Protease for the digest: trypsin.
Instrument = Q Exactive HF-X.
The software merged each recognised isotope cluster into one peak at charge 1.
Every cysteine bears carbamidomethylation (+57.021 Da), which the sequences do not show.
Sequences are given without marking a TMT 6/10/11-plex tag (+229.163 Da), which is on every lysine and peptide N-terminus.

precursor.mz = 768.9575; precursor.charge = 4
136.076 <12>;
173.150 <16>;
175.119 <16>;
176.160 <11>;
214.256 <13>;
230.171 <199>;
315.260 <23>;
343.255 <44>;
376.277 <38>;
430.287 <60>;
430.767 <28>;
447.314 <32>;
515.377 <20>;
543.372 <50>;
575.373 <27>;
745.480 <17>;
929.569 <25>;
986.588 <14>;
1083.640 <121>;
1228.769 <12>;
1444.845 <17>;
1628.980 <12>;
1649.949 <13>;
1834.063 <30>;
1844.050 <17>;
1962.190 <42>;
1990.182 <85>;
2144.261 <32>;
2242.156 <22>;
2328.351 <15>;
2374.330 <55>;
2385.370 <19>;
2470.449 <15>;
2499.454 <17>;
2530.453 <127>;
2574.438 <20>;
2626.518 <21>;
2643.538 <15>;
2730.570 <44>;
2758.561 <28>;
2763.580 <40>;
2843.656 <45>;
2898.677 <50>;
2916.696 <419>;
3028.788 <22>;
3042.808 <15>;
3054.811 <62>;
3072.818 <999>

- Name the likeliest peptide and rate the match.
  LSLPGSSKSETSKPGPSGLQAK (confident, 99%)

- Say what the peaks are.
  230.171 is tag ion, 315.260 is a1, 343.255 is b1, 376.277 is y1, 430.287 is b2, 447.314 is y2, 515.377 is a3, 543.372 is b3, 575.373 is y3, 745.480 is y5, 929.569 is y7, 986.588 is y8, 1083.640 is y9, 1228.769 is b8, 1444.845 is b10, 1628.980 is y12, 1962.190 is a13, 1990.182 is b13, 2144.261 is b15, 2328.351 is b17, 2385.370 is b18, 2530.453 is y19, 2626.518 is b20, 2643.538 is y20, 2730.570 is y21, 3072.818 is prec